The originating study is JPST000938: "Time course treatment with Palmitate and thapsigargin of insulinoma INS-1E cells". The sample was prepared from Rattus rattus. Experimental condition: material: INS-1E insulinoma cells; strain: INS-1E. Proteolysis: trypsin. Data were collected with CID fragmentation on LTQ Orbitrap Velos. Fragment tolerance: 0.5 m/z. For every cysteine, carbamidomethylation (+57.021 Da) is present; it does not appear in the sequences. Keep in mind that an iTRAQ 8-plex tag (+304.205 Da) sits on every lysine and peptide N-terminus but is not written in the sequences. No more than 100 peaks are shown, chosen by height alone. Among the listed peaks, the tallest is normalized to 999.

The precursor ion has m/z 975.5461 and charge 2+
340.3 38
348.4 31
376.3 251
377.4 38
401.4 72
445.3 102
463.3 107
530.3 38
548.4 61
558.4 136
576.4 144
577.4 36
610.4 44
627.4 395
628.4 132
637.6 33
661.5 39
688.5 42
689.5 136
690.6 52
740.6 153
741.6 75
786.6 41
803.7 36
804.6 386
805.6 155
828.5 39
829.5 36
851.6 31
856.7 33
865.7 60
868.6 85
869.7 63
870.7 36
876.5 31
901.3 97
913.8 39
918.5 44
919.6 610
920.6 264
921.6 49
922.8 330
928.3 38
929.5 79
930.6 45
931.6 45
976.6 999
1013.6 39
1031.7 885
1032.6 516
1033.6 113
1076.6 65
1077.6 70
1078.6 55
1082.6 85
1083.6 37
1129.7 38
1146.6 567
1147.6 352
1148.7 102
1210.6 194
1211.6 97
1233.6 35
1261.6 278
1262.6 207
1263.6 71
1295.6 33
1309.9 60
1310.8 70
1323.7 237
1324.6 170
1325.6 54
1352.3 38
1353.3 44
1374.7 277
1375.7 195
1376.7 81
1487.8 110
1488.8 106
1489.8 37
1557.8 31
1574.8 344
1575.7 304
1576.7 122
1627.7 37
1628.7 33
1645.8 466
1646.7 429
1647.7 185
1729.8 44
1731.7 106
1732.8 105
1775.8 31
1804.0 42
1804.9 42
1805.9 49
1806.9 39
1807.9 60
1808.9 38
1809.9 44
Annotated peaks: 401.4 y3 +ILR, 530.3 y4 +E, 627.4 y5 +P, 740.6 y6 +L, 868.6 y7 +Q, 1031.7 y8 +Y, 1146.6 y9 +D, 1261.6 y10 +D, 1374.7 y11 +L, 1487.8 y12 +L, 1574.8 y13 +S, 376.3 b1 +A, 463.3 b2 +S, 576.4 b3 +L, 689.5 b4 +L, 804.6 b5 +D, 919.6 b6 +D, 1082.6 b7 +Y, 1210.6 b8 +Q, 1323.7 b9 +L, 1775.8 b13, 610.4 y5-NH3, 851.6 y7-NH3, 1013.6 y8-H2O, 1129.7 y9-NH3, 1557.8 y13-NH3, 445.3 b2-H2O, 558.4 b3-H2O, 786.6 b5-H2O, 348.4 a1, 548.4 a3, 661.5 a4, 377.4 b1 iso1, 577.4 b3 iso1, 628.4 y5 iso1, 690.6 b4 iso1, 741.6 y6 iso1, 805.6 b5 iso1, 920.6 b6 iso1, 1032.6 y8 iso1, 1083.6 b7 iso1, 1147.6 y9 iso1, 1211.6 b8 iso1, 1262.6 y10 iso1, 1324.6 b9 iso1, 1375.7 y11 iso1, 1488.8 y12 iso1, 1575.7 y13 iso1
Shortlist:
#1 ASLLDDYQLPEILR 0.99
PTMs: only the fixed ones
Molecular formula: C81[13C]7H144N21[15N]O27
Precursor mass error: +0.0 ppm
Explained intensity: 64%
Bonds covered: 12 of 13
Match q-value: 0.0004
Precursor neutral mass: 1949.078 Da
Residues the ladder does not order: none